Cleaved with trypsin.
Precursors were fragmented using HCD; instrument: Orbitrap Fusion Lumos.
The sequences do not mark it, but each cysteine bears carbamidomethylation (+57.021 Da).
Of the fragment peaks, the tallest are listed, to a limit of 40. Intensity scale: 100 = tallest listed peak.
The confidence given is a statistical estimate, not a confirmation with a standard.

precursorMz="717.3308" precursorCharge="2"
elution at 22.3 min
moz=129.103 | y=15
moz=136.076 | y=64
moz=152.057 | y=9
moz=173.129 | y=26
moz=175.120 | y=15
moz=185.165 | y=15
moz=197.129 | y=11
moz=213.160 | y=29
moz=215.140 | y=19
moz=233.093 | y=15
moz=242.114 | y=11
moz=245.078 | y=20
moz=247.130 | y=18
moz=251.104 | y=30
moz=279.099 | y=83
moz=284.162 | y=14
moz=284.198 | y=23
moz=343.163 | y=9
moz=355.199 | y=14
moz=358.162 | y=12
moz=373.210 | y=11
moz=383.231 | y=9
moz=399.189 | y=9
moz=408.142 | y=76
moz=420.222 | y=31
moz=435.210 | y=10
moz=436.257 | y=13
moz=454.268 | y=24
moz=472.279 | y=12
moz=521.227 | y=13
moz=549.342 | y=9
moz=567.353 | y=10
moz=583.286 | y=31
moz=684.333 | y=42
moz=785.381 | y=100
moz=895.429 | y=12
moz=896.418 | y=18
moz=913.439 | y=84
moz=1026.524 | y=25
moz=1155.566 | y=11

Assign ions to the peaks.
175.120 y1; 420.222 y4; 583.286 y5; 684.333 y6; 785.381 y7; 913.439 y8; 1026.524 y9; 1155.566 y10; 279.099 b2; 408.142 b3; 521.227 b4; 895.429 y8-18; 896.418 y8-17; 251.104 a2; 245.078 int DE; 358.162 int DEL; 136.076 immonium Y

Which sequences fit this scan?
YDELQTTYGSTR
Confidence: 99%
Other contenders: n/a